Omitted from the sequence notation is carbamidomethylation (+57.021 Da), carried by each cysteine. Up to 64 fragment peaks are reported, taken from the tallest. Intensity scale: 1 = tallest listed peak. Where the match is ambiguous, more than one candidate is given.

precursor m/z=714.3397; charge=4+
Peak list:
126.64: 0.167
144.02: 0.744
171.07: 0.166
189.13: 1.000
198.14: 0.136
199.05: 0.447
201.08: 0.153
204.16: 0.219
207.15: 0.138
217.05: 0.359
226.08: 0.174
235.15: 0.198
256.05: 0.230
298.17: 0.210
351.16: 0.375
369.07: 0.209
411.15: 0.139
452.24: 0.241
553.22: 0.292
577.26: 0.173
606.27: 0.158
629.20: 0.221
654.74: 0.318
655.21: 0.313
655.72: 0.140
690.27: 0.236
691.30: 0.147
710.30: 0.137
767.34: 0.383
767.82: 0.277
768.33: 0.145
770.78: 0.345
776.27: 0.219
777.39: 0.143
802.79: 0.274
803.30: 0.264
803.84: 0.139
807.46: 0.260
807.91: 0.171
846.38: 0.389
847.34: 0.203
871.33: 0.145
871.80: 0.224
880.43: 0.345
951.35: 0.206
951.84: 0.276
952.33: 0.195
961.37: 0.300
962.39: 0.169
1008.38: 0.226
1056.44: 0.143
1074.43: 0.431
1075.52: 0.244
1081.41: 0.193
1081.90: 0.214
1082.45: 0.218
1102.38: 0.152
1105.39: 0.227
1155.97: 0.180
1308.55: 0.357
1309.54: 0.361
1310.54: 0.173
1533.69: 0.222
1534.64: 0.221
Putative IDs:
  DTGGSQFFICHAPQPHLDGVHTTFGK: 99%
Modifications: only the fixed ones; Monoisotopic mass: 2853.3293 Da; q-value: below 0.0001; Protein's organism: Trichodesmium erythraeum
Peak labels:
204.16	y2 +GK
351.16	y3 +F
452.24	y4 +T
553.22	y5 +T
690.27	y6 +H
846.38	y8 +GV
961.37	y9 +D
1074.43	y10 +L
606.27	y11++ +H
1308.55	y12 +P
654.74	y12++
1533.69	y14 +PQ
767.34	y14++
802.79	y15++ +A
871.80	y16++ +H
951.84	y17++ +C
1008.38	y18++ +I
1081.90	y19++ +F
770.78	y20+++ +F
880.43	y24+++
217.05	b2 +DT
1056.44	y10-H2O
199.05	b2-H2O
256.05	b3-H2O
189.13	a2
847.34	y8 M+1
962.39	y9 M+1
1075.52	y10 M+1
1309.54	y12 M+1
1534.64	y14 M+1

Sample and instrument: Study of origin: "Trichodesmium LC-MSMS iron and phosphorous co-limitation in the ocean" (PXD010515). The sample comes from Trichodesmium erythraeum IMS101. Sample details: strain: IMS101. The sample was digested using trypsin. The instrument was Orbitrap Fusion. Fragment masses are of low resolution, good to about 0.5 m/z.